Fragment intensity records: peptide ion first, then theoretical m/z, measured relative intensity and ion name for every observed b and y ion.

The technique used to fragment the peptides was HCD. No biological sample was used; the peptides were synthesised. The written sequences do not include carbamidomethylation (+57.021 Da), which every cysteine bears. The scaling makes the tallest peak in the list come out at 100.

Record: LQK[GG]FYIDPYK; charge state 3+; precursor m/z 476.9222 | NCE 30
147.113/13 (y1)
204.118/3 (y3++)
242.150/20 (b2)
242.648/3 (b3++)
261.632/1 (y4++)
310.176/15 (y2)
318.174/2 (y5++)
397.713/1 (b5++)
399.705/1 (y6++)
407.229/100 (y3)
484.288/8 (b3)
522.256/38 (y4)
594.308/4 (y8++)
631.356/8 (b4)
635.340/31 (y5)
794.420/10 (b5)
798.403/18 (y6)
945.472/7 (y7)

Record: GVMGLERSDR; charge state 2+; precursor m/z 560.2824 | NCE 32
175.119/100 (y1)
482.237/29 (y8++)
945.446/71 (b9)
963.468/14 (y8)

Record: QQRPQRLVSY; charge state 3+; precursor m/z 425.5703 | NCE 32
182.081/100 (y1)
269.113/47 (y2)
397.723/20 (b6++)
454.265/12 (b7++)
503.799/14 (b8++)
509.793/23 (y8++)
547.315/20 (b9++)
573.823/38 (y9++)
637.367/3 (y5)
638.337/5 (b5)
765.425/3 (y6)
862.478/17 (y7)

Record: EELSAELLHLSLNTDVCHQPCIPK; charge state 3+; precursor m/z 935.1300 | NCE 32
147.113/23 (y1)
244.166/100 (y2)
259.092/54 (b2)
372.177/15 (b3)
440.229/8 (y7++)
530.246/5 (b5)
614.333/52 (y5)
659.288/9 (b6)
725.383/4 (b13++)
834.895/13 (y14++)
879.451/18 (y7)
885.456/5 (b8)
891.437/5 (y15++)
959.967/16 (y16++)
1022.515/6 (b9)
1039.481/17 (y8)
1073.051/6 (y18++)
1095.528/23 (b19++)
1135.599/6 (b10)
1137.572/14 (y19++)
1138.550/6 (y9)
1173.091/5 (y20++)
1216.607/13 (y21++)
1668.783/6 (y14)

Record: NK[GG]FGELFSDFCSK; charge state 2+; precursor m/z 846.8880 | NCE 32
147.113/9 (y1)
234.145/16 (y2)
357.188/70 (b2)
394.175/28 (y3)
504.257/35 (b3)
541.244/49 (y4)
561.278/5 (b4)
656.271/19 (y5)
690.321/6 (b5)
743.303/56 (y6)
789.867/13 (y12++)
803.405/6 (b6)
890.371/51 (y7)
950.473/6 (b7)
1003.455/41 (y8)
1132.498/13 (y9)
1189.519/94 (y10)
1336.588/100 (y11)

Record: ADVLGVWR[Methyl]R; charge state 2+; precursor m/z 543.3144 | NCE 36
175.119/21 (y1)
187.071/8 (b2)
286.140/23 (b3)
315.695/2 (y4++)
344.206/6 (y5++)
400.748/13 (y6++)
450.282/100 (y7++)
456.245/4 (b5)
507.796/5 (y8++)
531.315/11 (y3)
555.314/2 (b6)
687.405/10 (y5)
800.489/4 (y6)
911.510/3 (b8)

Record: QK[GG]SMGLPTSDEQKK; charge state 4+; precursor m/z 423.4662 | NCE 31
147.113/16 (y1)
275.208/6 (y2)
311.494/32 (y8+++)
367.688/7 (y6++)
371.204/3 (b2)
403.266/4 (y3)
418.211/17 (y7++)
458.236/8 (b3)
466.738/100 (y8++)
523.280/5 (y9++)
532.309/9 (y4)
551.791/3 (y10++)
589.276/5 (b4)
646.298/12 (b5)
647.336/12 (y5)
734.368/33 (y6)
759.382/4 (b6)
835.416/38 (y7)
932.468/9 (y8)

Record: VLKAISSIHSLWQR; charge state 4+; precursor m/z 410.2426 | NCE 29
175.119/25 (y1)
213.160/14 (b2)
245.132/11 (y3++)
303.178/18 (y2)
412.292/11 (b4)
413.720/57 (y6++)
470.262/23 (y7++)
475.937/18 (y12+++)
489.257/41 (y3)
513.778/14 (y8++)
557.294/59 (y9++)
575.353/5 (b11++)
602.341/34 (y4)
613.836/20 (y10++)
649.354/68 (y11++)
689.373/100 (y5)
713.402/14 (y12++)
826.432/55 (y6)
939.516/5 (y7)
1026.548/7 (y8)
1113.580/20 (y9)

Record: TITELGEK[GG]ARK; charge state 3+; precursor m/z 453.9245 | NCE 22
215.139/9 (b2)
401.730/1 (y6++)
458.272/4 (y7++)
522.793/4 (y8++)
573.317/100 (y9++)
629.859/3 (y10++)

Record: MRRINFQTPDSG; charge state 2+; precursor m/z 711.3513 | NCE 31
163.071/1 (y2)
375.151/19 (y4)
409.726/2 (b6++)
444.250/1 (b3)
473.756/4 (b7++)
476.199/6 (y5)
524.279/10 (b8++)
630.319/100 (b10++)
673.835/4 (b11++)
818.445/1 (b6)
946.504/1 (b7)
1134.554/1 (y10)

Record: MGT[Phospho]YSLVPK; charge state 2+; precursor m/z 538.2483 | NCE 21
147.113/9 (y1)
189.069/15 (b2)
244.166/100 (y2)
343.234/10 (y3)
370.083/13 (b3)
444.217/4 (y7++)
533.147/5 (b4)
543.350/14 (y5)
706.413/13 (y6)
832.331/10 (b7)
887.427/9 (y7)
944.449/36 (y8)

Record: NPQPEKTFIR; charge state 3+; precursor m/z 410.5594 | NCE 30
175.119/11 (y1)
212.103/3 (b2)
218.139/3 (y3++)
268.663/4 (y4++)
288.203/21 (y2)
332.711/6 (y5++)
340.162/2 (b3)
397.232/4 (y6++)
435.271/35 (y3)
445.758/100 (y7++)
536.319/34 (y4)
558.314/5 (y9++)
664.414/17 (y5)
793.457/9 (y6)
890.509/18 (y7)